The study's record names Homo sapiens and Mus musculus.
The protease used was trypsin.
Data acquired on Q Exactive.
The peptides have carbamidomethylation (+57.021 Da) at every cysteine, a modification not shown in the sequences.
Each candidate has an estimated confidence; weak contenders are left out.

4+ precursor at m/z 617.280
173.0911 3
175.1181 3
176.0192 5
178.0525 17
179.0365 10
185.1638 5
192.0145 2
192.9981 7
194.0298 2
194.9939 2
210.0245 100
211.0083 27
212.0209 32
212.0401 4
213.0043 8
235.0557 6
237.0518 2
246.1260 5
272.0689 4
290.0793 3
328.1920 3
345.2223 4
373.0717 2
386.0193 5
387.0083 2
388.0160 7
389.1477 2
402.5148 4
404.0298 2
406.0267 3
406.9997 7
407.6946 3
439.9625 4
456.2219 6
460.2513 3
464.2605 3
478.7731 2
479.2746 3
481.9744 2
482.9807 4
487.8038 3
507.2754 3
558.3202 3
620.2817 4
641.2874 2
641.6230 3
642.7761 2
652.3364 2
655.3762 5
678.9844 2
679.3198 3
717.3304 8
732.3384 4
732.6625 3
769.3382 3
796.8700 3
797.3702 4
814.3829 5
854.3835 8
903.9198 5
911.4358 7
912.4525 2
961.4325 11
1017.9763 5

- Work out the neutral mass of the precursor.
  2465.091 Da [(m/z − 1.00728) × 4].

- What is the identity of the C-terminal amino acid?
  Arginine [R].

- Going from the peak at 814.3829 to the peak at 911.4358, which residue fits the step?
  Here the gap is 97.0529, a match for proline (P) with its residue mass of 97.0528.

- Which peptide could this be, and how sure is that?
  - AAECLDVDECHRVPPPCDLGR - 99%

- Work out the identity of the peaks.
  * 175.1181 = y1
* 345.2223 = y3
* 389.1477 = CLD internal
* 407.6946 = y7(2+)
* 456.2219 = y8(2+)
* 460.2513 = y4
* 620.2817 = y5
* 641.2874 = y16(3+)
* 641.6230 = y16(3+)+i
* 652.3364 = y11(2+)
* 678.9844 = y17(3+)
* 679.3198 = y17(3+)+i
* 717.3304 = y6
* 796.8700 = y13(2+)
* 797.3702 = y13(2+)+i
* 814.3829 = y7
* 854.3835 = y14(2+)
* 903.9198 = y15(2+)
* 911.4358 = y8
* 961.4325 = y16(2+)
* 1017.9763 = y17(2+)

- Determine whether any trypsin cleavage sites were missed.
  Yes; the enzyme missed 1, after R12.

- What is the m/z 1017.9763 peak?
  The peak at m/z 1017.9763 is y17(2+): the last 17 residues (LDVDECHRVPPPCDLGR), charge 2+.